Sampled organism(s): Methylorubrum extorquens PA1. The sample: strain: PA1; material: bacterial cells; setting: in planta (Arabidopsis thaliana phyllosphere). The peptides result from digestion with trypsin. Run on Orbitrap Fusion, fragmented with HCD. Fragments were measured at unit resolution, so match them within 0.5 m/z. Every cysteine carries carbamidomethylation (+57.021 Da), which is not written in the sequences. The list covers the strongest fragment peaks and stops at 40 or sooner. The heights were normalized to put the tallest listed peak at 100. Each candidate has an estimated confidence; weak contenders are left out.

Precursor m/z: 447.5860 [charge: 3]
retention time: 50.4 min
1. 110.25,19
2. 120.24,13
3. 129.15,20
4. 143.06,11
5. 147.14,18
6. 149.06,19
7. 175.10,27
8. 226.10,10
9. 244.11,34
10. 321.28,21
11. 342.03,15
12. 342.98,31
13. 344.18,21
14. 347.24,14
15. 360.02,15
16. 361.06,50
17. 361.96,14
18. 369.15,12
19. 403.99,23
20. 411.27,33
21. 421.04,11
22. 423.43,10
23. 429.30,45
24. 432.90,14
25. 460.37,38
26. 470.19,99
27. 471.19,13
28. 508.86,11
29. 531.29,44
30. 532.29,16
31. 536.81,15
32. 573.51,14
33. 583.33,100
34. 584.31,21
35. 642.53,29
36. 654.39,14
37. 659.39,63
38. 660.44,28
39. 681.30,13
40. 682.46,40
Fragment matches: 175.10 (y1), 361.06 (y2), 460.37 (y3), 531.29 (y4), 659.39 (y5), 470.19 (b4), 583.33 (b5), 682.46 (b6), 342.03 (b6^2), 361.96 (y2+i), 471.19 (b4+i), 532.29 (y4+i), 584.31 (b5+i), 660.44 (y5+i)
Leading candidate: TRPDIVQAVWR
ID confidence: near certain, 99%
Calculated mass: 1339.7361 Da; Precursor error: +0.1 ppm; Intensity explained: 53%; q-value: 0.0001; From protein: Glycine dehydrogenase (decarboxylating) (gcvP, A0AAX3WJE4); Position in protein: 426-436; Taxon: Methylorubrum extorquens; Stretches of unproven order: T1-D4